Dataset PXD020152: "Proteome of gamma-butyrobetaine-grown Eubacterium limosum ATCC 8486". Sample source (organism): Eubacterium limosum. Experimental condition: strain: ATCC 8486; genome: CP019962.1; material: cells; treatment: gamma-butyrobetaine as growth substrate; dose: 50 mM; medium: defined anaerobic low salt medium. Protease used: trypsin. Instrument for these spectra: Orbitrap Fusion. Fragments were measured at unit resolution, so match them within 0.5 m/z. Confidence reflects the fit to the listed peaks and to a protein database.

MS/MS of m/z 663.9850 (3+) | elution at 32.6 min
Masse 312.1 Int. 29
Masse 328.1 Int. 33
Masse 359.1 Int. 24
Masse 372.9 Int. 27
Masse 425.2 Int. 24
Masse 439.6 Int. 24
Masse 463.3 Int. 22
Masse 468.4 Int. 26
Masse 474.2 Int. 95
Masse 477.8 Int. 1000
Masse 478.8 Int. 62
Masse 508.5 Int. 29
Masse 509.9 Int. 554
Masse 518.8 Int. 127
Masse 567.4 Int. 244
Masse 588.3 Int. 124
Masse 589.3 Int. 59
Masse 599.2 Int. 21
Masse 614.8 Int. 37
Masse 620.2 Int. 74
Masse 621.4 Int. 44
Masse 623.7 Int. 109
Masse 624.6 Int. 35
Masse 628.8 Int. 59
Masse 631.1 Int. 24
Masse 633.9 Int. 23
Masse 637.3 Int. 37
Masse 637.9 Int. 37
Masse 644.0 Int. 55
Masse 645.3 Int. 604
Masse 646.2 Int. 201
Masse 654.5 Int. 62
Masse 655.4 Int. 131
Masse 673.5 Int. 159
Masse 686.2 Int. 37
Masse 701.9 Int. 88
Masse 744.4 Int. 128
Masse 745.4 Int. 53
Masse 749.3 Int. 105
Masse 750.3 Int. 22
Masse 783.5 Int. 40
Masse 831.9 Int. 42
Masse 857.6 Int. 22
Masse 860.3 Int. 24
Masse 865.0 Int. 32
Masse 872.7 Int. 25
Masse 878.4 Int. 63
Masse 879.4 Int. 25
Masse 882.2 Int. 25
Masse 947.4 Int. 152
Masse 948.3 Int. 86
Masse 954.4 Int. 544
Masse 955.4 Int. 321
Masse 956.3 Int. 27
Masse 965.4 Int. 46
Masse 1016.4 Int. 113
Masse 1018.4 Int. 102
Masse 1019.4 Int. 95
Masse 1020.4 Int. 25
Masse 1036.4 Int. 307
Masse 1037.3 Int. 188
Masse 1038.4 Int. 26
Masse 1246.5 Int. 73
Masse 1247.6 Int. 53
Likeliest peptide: IDVYEEESAPLVGYYDK
Est. probability: 99%
Modified residues: none | Error: +3.8 ppm | Intensity explained: 84% | Bonds covered: 12 of 16 | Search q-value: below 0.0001 | Source protein: Adenylate kinase (adk, A0AAC9QT25) | Species: Eubacterium limosum | Stretches of unproven order: I1-V3, Y4-E5, D16-K17
What each peak is:
Masse 312.1 Int. 29 = unknown
Masse 328.1 Int. 33 = b3
Masse 359.1 Int. 24 = unknown
Masse 372.9 Int. 27 = unknown
Masse 425.2 Int. 24 = y3
Masse 439.6 Int. 24 = unknown
Masse 463.3 Int. 22 = a4
Masse 468.4 Int. 26 = unknown
Masse 474.2 Int. 95 = b8-18^2+ or b4-17
Masse 477.8 Int. 1000 = y8^2+
Masse 478.8 Int. 62 = unknown
Masse 508.5 Int. 29 = unknown
Masse 509.9 Int. 554 = b9-18^2+
Masse 518.8 Int. 127 = b9^2+
Masse 567.4 Int. 244 = b10^2+
Masse 588.3 Int. 124 = y4
Masse 589.3 Int. 59 = y4 isotope
Masse 599.2 Int. 21 = unknown
Masse 614.8 Int. 37 = b11-18^2+
Masse 620.2 Int. 74 = b5
Masse 621.4 Int. 44 = unknown
Masse 623.7 Int. 109 = b11^2+
Masse 624.6 Int. 35 = unknown
Masse 628.8 Int. 59 = unknown
Masse 631.1 Int. 24 = unknown
Masse 633.9 Int. 23 = unknown
Masse 637.3 Int. 37 = unknown
Masse 637.9 Int. 37 = unknown
Masse 644.0 Int. 55 = unknown
Masse 645.3 Int. 604 = y5
Masse 646.2 Int. 201 = y5 isotope
Masse 654.5 Int. 62 = unknown
Masse 655.4 Int. 131 = unknown
Masse 673.5 Int. 159 = b12^2+
Masse 686.2 Int. 37 = unknown
Masse 701.9 Int. 88 = b13^2+
Masse 744.4 Int. 128 = y6
Masse 745.4 Int. 53 = y6 isotope
Masse 749.3 Int. 105 = b6
Masse 750.3 Int. 22 = unknown
Masse 783.5 Int. 40 = b14^2+
Masse 831.9 Int. 42 = y14^2+
Masse 857.6 Int. 22 = unknown
Masse 860.3 Int. 24 = b7-18
Masse 865.0 Int. 32 = b15^2+
Masse 872.7 Int. 25 = unknown
Masse 878.4 Int. 63 = b7
Masse 879.4 Int. 25 = b7 isotope
Masse 882.2 Int. 25 = unknown
Masse 947.4 Int. 152 = b8-18
Masse 948.3 Int. 86 = b8-18 isotope
Masse 954.4 Int. 544 = y8
Masse 955.4 Int. 321 = y8 isotope
Masse 956.3 Int. 27 = unknown
Masse 965.4 Int. 46 = b8
Masse 1016.4 Int. 113 = unknown
Masse 1018.4 Int. 102 = b9-18
Masse 1019.4 Int. 95 = unknown
Masse 1020.4 Int. 25 = unknown
Masse 1036.4 Int. 307 = b9
Masse 1037.3 Int. 188 = b9 isotope
Masse 1038.4 Int. 26 = unknown
Masse 1246.5 Int. 73 = b11
Masse 1247.6 Int. 53 = b11 isotope